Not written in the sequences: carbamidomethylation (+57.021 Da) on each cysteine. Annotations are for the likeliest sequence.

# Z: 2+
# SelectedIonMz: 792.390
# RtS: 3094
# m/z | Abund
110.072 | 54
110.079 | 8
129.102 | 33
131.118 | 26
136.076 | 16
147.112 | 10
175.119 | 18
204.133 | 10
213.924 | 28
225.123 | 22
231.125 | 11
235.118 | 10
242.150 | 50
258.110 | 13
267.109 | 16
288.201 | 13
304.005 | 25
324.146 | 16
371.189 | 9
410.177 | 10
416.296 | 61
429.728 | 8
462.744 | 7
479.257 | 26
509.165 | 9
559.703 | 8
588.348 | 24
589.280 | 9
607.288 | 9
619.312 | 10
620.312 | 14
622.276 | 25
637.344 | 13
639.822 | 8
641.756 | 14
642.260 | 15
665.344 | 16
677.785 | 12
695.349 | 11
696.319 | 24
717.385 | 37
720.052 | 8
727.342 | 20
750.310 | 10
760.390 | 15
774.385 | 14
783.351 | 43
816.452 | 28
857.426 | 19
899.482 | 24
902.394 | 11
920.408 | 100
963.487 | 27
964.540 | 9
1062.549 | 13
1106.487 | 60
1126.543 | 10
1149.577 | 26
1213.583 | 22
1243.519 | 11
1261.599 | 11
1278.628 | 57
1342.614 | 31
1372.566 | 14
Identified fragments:
mz,ion
147.112,y1 +K
416.296,y3 +LR
588.348,y5 +GD
717.385,y6 +E
816.452,y7 +V
963.487,y8 +M(+15.99)
1126.543,y9 +Y
1213.583,y10 +S
607.288,y10²⁺
1342.614,y11 +E
242.150,b2 +IQ
371.189,b3 +E
129.102,y1-H2O
1062.549,y9-CH4SO
1149.577,y10-CH4SO
1278.628,y11-CH4SO
727.342,y12-NH3²⁺
225.123,b2-NH3
750.310,b6-H2O
760.390,precursor-CH4SO²⁺
136.076,imm Y
Candidate: IQESYM(+15.99)VEGDLRK [high]
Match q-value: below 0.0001
Protein: Small ribosomal subunit protein uS13 (rpsM, A0AAI8MLR9)
Measured neutral mass: 1582.765 Da
Stretches of unproven order: I1-Q2, G9-D10, L11-R12

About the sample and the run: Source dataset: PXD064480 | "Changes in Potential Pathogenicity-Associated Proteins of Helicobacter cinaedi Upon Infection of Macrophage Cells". Sampled organism(s): Helicobacter cinaedi CCUG 18818 = ATCC BAA-847. Recorded for this sample: strain: ATCC BAA-847. The digestion used trypsin. The spectra were recorded on Q Exactive HF.